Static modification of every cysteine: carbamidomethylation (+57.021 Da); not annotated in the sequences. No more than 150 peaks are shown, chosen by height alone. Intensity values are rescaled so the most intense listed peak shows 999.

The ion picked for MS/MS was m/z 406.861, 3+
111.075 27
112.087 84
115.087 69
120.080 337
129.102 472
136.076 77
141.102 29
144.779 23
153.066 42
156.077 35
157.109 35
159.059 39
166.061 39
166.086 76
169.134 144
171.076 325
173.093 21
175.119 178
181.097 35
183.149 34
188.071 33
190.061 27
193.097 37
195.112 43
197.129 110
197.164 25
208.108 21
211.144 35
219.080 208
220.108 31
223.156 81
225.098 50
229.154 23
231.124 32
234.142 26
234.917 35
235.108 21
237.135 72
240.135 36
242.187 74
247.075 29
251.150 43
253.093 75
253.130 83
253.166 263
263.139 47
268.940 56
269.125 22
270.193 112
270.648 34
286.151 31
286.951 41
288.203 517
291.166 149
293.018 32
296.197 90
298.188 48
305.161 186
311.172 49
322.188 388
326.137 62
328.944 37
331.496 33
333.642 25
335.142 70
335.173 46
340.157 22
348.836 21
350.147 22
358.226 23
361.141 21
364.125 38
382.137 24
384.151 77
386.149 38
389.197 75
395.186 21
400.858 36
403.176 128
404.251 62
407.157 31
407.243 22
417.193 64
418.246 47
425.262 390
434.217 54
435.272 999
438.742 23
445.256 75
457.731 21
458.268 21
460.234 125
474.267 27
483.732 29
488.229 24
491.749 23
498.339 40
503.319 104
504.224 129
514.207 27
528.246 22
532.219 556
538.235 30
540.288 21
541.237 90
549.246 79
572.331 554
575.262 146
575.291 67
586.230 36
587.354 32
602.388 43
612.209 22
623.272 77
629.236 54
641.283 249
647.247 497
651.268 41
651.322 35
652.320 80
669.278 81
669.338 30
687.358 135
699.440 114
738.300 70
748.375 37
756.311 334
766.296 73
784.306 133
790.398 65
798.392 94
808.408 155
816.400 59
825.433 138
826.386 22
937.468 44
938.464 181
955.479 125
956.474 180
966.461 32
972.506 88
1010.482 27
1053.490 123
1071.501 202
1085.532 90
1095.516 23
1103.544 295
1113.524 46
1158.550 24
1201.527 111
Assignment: DMREDHIRF
Estimated confidence: 99%
Mods: none | Chemical formula: C51H79N17O16S | Matched intensity: 45% | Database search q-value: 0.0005 | Protein match: DUF38 domain-containing protein (fbxa-72, A0A0K3ARZ7) | Protein's organism: Caenorhabditis elegans | Neutral mass: 1217.561 Da
Fragment annotation:
  166.086 y1
  322.188 y2
  435.272 y3
  572.331 y4
  687.358 y5
  816.400 y6
  972.506 y7
  1103.544 y8
  247.075 b2
  403.176 b3
  532.219 b4
  647.247 b5
  784.306 b6
  1053.490 b8
  305.161 y2-NH3
  418.246 y3-NH3
  798.392 y6-H2O
  955.479 y7-NH3
  1085.532 y8-H2O
  386.149 b3-NH3
  514.207 b4-H2O
  629.236 b5-H2O
  766.296 b6-H2O
  219.080 a2
  504.224 a4
  756.311 a6
  400.858 p-H2O(3+)
  223.156 internal HI-CO
  225.098 internal DH-CO
  251.150 internal HI
  253.093 internal DH
  270.193 internal IR
  286.151 internal RE
  364.125 internal EDH-H2O
  382.137 internal EDH
  417.193 internal MRE
  538.235 internal REDH
  112.087 imm. R-NH3
  120.080 imm. F

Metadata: The sample analysed here came from Caenorhabditis elegans. The sample: strain: syp-4::ha(ie29); gfp::cosa-1(meIs8); genotype: HA-tagged SYP-4, GFP-tagged COSA-1; material: meiotic nuclei from germline; time: young adult (48 hours after L1); medium: peptone-enriched nematode growth medium with E. coli OP50; treatment: bait: anti-HA antibody (SYP-4::HA); extract: anti-HA immunoprecipitation, in-gel digestion. The sample was digested using chymotrypsin.